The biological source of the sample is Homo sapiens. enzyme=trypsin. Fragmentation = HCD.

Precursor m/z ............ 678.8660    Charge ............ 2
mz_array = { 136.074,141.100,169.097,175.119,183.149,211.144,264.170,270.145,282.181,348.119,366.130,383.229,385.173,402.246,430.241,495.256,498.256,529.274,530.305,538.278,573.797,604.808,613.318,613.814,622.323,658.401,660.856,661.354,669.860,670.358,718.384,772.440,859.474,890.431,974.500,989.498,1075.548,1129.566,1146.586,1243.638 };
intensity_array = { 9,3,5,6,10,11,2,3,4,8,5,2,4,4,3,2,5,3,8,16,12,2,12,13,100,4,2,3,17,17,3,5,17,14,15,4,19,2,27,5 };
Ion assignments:
* 169.097 = int. PA
* 175.119 = y1
* 183.149 = a2
* 211.144 = b2
* 264.170 = b3-H2O
* 270.145 = int. PAT
* 282.181 = b3
* 383.229 = b4
* 385.173 = int. PATD
* 402.246 = y3
* 430.241 = y7++
* 498.256 = b5
* 529.274 = y9-H2O++
* 530.305 = y4
* 538.278 = y9++
* 573.797 = y10++
* 613.318 = y11-H2O++
* 613.814 = y11-NH3++
* 622.323 = y11++
* 658.401 = y5
* 669.860 = p-H2O++
* 670.358 = p-NH3++
* 772.440 = y6
* 859.474 = y7
* 974.500 = y8
* 1075.548 = y9
* 1129.566 = y10-NH3
* 1146.586 = y10
* 1243.638 = y11
Peptide: LPATDSNKQNLR (confidence 99%)
PTMs: none
Formula: C56H97N19O20
Error: +1.3 ppm
Bond coverage: 10 of 11
Protein match: Dual specificity protein phosphatase 10 (DUSP10, Q9Y6W6)
Residues: 373-384
Protein's organism: Homo sapiens
Order taken from the database: N10-L11